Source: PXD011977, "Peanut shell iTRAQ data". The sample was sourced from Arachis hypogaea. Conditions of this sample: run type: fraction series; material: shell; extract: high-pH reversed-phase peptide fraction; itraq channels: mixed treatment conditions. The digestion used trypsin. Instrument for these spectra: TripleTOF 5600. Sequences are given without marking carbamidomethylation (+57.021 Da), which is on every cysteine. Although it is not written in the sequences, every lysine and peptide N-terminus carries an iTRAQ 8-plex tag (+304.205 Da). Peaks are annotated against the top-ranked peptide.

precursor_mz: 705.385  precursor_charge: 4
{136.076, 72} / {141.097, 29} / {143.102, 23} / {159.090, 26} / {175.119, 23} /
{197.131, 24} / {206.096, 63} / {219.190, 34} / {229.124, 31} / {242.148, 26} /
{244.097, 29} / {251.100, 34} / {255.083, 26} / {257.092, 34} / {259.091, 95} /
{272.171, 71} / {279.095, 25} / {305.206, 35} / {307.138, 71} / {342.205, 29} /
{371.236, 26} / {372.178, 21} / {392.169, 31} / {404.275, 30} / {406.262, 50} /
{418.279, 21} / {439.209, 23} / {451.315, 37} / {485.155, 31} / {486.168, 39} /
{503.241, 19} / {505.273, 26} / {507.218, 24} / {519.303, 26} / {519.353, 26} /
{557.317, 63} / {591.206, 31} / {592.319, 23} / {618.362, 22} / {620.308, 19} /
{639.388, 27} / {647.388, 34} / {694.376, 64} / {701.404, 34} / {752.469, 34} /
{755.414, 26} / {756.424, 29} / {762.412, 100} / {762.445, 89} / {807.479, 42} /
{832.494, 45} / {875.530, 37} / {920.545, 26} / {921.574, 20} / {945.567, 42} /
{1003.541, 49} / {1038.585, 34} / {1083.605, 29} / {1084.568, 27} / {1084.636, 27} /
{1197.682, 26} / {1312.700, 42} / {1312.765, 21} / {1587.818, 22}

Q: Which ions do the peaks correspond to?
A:
immonium Y	136.076
immonium W	159.090
y1	175.119
internal LDL	342.205
y3	371.236
b1	406.262
b2	519.353
y4	557.317
y5	694.376
b4	762.445
b5	875.530
y7	920.545
y8	1083.605

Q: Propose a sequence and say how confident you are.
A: TLQDLQLDYLDLYLIHWPVR
How sure: confident

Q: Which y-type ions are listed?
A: y1, y3, y4, y5, y7 and y8.